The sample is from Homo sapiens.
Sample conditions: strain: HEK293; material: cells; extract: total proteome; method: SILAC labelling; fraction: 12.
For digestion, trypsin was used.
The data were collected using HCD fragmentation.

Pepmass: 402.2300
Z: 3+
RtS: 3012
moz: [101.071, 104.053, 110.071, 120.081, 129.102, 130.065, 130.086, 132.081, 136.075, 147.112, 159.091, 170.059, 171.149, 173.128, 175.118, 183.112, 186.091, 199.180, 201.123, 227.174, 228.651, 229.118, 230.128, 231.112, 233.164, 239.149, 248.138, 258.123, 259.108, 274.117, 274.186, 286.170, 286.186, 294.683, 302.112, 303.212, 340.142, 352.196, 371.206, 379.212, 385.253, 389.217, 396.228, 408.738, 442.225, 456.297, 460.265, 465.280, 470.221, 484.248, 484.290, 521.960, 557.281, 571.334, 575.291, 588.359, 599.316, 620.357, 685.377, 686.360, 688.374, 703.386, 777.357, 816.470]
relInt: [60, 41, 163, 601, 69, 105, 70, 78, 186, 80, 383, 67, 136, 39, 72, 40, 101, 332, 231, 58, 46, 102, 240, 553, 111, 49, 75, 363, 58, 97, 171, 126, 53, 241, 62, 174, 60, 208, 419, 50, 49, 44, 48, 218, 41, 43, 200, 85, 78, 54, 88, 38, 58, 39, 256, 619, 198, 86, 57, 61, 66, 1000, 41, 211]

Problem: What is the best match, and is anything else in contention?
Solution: QFLIDWVRK
Chance of being right: 99%

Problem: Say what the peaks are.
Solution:
* 101.071 = a1
* 120.081 = imm(F)
* 129.102 = y1-18
* 130.086 = y1-17
* 147.112 = y1
* 159.091 = imm(W)
* 199.180 = internal LI-28
* 201.123 = internal ID-28
* 227.174 = internal LI
* 229.118 = internal ID
* 248.138 = a2
* 258.123 = b2-18
* 259.108 = b2-17
* 274.117 = internal DW-28
* 286.170 = y4-17^2
* 286.186 = y2-17
* 294.683 = y4^2
* 302.112 = internal DW
* 303.212 = y2
* 352.196 = y5^2
* 371.206 = b3-18
* 385.253 = y3-17
* 389.217 = b3
* 396.228 = precursor-18^3
* 408.738 = y6^2
* 465.280 = y7^2
* 484.290 = b4-18
* 557.281 = internal DWVR
* 571.334 = y4-17
* 588.359 = y4
* 599.316 = b5-18
* 685.377 = y5-18
* 686.360 = y5-17
* 703.386 = y5
* 816.470 = y6

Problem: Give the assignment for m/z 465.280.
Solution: m/z 465.280: y7^2, the last 7 residues (LIDWVRK), charge 2+.